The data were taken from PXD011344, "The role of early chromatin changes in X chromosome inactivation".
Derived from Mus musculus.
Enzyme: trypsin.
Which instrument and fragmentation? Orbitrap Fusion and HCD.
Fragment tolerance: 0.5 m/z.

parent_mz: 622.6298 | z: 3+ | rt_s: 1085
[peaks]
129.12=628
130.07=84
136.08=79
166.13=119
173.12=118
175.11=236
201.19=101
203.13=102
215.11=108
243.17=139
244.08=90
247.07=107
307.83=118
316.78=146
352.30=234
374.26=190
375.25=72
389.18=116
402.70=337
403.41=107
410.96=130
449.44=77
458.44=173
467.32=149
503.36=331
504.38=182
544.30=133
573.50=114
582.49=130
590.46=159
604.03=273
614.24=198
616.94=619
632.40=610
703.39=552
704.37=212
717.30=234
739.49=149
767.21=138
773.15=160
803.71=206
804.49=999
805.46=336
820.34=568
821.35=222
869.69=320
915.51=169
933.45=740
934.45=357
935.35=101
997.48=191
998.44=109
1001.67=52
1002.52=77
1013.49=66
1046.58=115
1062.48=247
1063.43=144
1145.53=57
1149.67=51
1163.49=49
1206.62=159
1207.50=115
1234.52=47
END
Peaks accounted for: 175.11 y_1 +R, 374.26 y_3 +AK, 503.36 y_4 +E, 632.40 y_5 +E, 316.78 y_5++, 703.39 y_6 +A, 352.30 y_6++, 804.49 y_7 +T, 1046.58 y_9 +LE, 1149.67 y_10 +C, 1206.62 y_11 +G, 604.03 y_11++, 739.49 y_14++ +DGV, 869.69 y_16++ +ME, 389.18 b_3 +KME, 717.30 b_7, 820.34 b_8 +C, 410.96 b_8++, 1062.48 b_10 +LE, 1163.49 b_11 +T, 582.49 b_11++, 1234.52 b_12 +A, 243.17 b_2-NH3, 544.30 b_5-NH3, 1145.53 b_11-H2O, 573.50 b_11-H2O++, 458.44 b_9-H2O++ or y_8-H2O++, 467.32 y_8++ or b_9++, 915.51 y_8-H2O or b_9-H2O, 933.45 y_8 or b_9, 616.94 prec-H2O+++, 704.37 y_6 isotope, 805.46 y_7 isotope, 821.35 b_8 isotope, 1063.43 b_10 isotope, 1207.50 y_11 isotope
Match: KMEDGVGCLETAEEAKR (confidence 99%)
Calculated mass: 1864.8659 Da | Matched intensity: 68% | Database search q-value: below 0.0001 | Protein: Myosin-9 (Myh9, Q8VDD5) | Species: Mus musculus | Stretches of unproven order: M2-E3, D4-V6, L9-E10, A15-K16